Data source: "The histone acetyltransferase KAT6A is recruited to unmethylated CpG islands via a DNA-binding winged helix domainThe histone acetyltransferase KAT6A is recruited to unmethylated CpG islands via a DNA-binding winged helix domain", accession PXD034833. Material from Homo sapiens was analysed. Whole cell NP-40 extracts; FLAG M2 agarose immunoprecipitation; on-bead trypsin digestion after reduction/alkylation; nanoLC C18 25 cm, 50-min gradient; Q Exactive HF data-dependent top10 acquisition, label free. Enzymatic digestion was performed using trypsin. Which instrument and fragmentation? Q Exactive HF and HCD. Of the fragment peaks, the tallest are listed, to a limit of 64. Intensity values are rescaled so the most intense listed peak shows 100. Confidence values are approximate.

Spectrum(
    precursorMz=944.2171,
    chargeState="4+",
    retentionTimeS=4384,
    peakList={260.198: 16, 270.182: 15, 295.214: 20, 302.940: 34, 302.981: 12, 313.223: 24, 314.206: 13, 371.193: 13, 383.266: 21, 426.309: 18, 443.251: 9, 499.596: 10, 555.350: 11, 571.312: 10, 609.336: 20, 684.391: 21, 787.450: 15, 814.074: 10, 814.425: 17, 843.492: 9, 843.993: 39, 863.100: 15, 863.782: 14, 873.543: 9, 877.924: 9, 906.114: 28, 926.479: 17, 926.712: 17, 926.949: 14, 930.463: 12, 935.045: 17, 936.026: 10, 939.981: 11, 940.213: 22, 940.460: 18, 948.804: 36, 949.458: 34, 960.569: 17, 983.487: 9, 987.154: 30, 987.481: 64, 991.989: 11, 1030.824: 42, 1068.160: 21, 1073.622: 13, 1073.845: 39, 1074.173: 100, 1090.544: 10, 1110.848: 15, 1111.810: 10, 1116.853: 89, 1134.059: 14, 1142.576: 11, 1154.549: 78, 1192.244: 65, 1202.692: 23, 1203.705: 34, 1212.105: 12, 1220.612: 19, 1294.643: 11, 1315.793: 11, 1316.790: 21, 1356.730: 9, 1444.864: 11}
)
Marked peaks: {"b3-H2O": 295.214, "b3": 313.223, "b4": 426.309, "y12³⁺": 499.596, "b5": 555.350, "y5": 609.336, "b6": 684.391, "y21³⁺": 814.074, "y22³⁺": 863.100, "y14²⁺": 877.924, "y23³⁺": 906.114, "b8": 930.463, "y24³⁺": 948.804, "y16-NH3²⁺": 983.487, "y25³⁺": 987.154, "y25³⁺ 13C": 987.481, "y16²⁺": 991.989, "y26³⁺": 1030.824, "y27³⁺": 1073.845, "y27³⁺ 13C": 1074.173, "y18-NH3²⁺": 1090.544, "y28³⁺": 1116.853, "y19-NH3²⁺": 1134.059, "y19²⁺": 1142.576, "y29³⁺": 1154.549, "y30³⁺": 1192.244, "y21-NH3²⁺": 1212.105, "y21²⁺": 1220.612}
Proposed peptide: AKLLEEMDQEFGVSTLVEEEFGQRRQDLYSAR
Match confidence: 90%
Mods: none
Backbone bonds with an ion: 15 of 31
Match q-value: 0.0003
From protein: U4/U6.U5 tri-snRNP-associated protein 1 (SART1, O43290)
Observed mass: 3772.839 Da
Apparently also in the isolation window: TVLEQLELSVKDGTILK [z=2] - y2 260.198, b3 314.206, b4 443.251, b5 571.312, y8 873.543, y9 960.569, y11 1202.692